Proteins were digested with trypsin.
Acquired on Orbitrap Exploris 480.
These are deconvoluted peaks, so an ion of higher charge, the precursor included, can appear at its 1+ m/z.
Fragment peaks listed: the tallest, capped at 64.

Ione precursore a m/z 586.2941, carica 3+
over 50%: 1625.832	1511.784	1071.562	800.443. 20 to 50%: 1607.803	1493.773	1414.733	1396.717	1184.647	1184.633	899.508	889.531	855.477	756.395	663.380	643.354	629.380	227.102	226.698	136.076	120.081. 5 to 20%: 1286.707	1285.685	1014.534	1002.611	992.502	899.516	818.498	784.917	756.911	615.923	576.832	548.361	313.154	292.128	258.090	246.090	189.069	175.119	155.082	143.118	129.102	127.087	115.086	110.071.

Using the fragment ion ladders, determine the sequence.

Taking the precursor at m/z 586.2941 with its charge of 3+, we get a neutral mass of 1755.860 Da.

y series, read from the C-terminus, beginning at water plus a proton (19.018):
y1 175.119: +156.101 = R
y(n) 548.361: +373.242 = a gap of unknown composition
y(n) 663.380: +115.019 = D
y(n) 800.443: +137.063 = H
y(n) 899.508: +99.065 = V
y(n) 1014.534: +115.026 = D
y(n) 1071.562: +57.028 = G
y(n) 1184.647: +113.085 = L/I
y(n) 1285.685: +101.038 = T
y(n) 1414.733: +129.048 = E
y(n) 1511.784: +97.051 = P
y(n) 1625.832: +114.048 = perhaps N, or G + G
Beyond the last y ion, up to the whole peptide (MH+): 131.04 = M

Stepping through the b ions from the N-terminus, beginning from a proton (1.007):
b2 189.069: +188.062 = maybe G + M, or S + T; order not shown
b3 246.090: +57.021 = G

The complement of y 1625.832 lies 57.03 from b 189.069: G

Result: MGGPETLGDVHD<373.242>R, incomplete where a mass is shown. Read L as L or I.

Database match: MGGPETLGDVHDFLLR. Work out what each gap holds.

The gap of 373.242 is FLL, calculated 373.237.
The whole peptide comes to 1755.861 Da, against 1755.860 measured.

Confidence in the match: 0.99
Explained peaks:
110.071 → immonium H
120.081 → immonium F
127.087 → GP-CO internal
155.082 → GP internal
175.119 → y1
189.069 → b2
227.102 → PE internal
246.090 → b3
548.361 → y4
643.354 → y11++
663.380 → y5
756.395 → y13++
784.917 → y14++
800.443 → y6
899.508 → y7
1014.534 → y8
1071.562 → y9
1184.647 → y10
1285.685 → y11
1396.717 → y12-H2O
1414.733 → y12
1493.773 → y13-H2O
1511.784 → y13
1607.803 → y15-H2O
1625.832 → y15